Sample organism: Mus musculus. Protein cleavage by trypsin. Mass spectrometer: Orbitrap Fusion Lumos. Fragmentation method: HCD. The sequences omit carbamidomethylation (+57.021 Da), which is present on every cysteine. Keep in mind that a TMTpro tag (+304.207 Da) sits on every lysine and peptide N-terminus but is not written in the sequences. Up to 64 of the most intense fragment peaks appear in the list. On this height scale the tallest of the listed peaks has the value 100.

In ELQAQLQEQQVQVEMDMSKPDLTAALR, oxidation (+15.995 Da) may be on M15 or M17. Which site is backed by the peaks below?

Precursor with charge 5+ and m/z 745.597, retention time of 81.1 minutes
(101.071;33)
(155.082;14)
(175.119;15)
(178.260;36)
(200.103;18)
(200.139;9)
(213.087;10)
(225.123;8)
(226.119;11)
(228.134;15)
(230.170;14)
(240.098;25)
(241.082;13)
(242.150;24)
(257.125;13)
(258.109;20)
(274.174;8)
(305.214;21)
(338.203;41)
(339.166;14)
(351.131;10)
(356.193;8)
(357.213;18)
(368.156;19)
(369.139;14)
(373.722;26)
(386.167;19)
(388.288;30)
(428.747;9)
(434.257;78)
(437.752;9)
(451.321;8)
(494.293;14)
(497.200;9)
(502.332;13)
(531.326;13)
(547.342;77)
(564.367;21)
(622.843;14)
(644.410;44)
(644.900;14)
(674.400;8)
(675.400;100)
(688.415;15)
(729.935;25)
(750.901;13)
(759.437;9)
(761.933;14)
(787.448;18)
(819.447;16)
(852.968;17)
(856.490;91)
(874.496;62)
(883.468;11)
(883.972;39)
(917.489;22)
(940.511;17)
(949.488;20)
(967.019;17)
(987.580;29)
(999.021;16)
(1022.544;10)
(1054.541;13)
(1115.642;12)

The site of modification is M17; the peptide is ELQAQLQEQQVQVEMDM[+15.9949]SKPDLTAALR. A modification at M17 accounts for y11^2 at 761.933 and y12^2 at 819.447, whereas one at M15 does not.

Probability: 98%
Peak assignments: 175.119 y1, 531.326 y5, 644.410 y6, 759.437 y7, 856.490 y8, 428.747 y8^2, 644.900 y9^2, 688.415 y10^2, 761.933 y11^2, 819.447 y12^2, 949.488 y14^2, 999.021 y15^2, 434.257 b1, 547.342 b2, 675.400 b3, 874.496 b5, 987.580 b6, 1115.642 b7, 729.935 y11-64^2, 787.448 y12-64^2, 917.489 y14-64^2, 967.019 y15-64^2, 1054.541 y16-17^2, 200.103 internal QA, 200.139 internal QV-28, 213.087 internal PD, 228.134 internal QV, 240.098 internal QE-18, 242.150 internal LQ, 257.125 internal QQ, 258.109 internal QE, 356.193 internal QQV, 357.213 internal LTAA, 368.156 internal QEQ-18, 386.167 internal QEQ, 101.071 Q immonium, 305.214 intact tag